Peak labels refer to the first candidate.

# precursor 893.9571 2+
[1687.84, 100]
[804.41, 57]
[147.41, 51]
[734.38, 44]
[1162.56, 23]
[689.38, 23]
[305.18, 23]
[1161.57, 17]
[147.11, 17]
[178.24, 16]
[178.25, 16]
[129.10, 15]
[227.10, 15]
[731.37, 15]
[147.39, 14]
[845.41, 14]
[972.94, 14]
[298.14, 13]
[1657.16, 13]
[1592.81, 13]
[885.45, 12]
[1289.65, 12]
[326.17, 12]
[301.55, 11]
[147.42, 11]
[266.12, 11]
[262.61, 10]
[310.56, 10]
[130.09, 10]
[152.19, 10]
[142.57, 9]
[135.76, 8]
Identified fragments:
m/z 147.11: y1 +K
m/z 305.18: y3 +SA
m/z 689.38: y7
m/z 804.41: y8 +N(+0.98)
m/z 1161.57: y11 +DEL
m/z 1289.65: y12 +K
m/z 731.37: y14(2+) +AT
m/z 1687.84: y16 +PE
m/z 326.17: b3 +VPE
m/z 129.10: y1-H2O
m/z 130.09: y1-NH3
m/z 885.45: precursor-NH3(2+)
m/z 227.10: int(PE)
m/z 298.14: int(PEA)
Best hit: VPEATKDELN(+0.98)AALESAK, 98%
Chemical formula: C76H127N19O30
Theoretical neutral mass: 1785.8996 Da
Precursor mass error: +0.0 ppm
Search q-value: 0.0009
Neutral mass: 1785.900 Da
Order taken from the database: P2-E3, A4-T5, D7-L9, A11-E14, S15-A16

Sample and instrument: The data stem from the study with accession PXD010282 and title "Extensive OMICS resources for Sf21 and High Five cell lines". Organisms in this study: Spodoptera frugiperda and Trichoplusia ni. Sample details: strain: High Five; material: cells; extract: tryptic peptides, high pH reversed-phase prefractionated; method: MaxQuant Andromeda peak list, HCD FTMS. Proteolysis: trypsin. Fragments with a clear isotope pattern were recalculated as singly charged ions.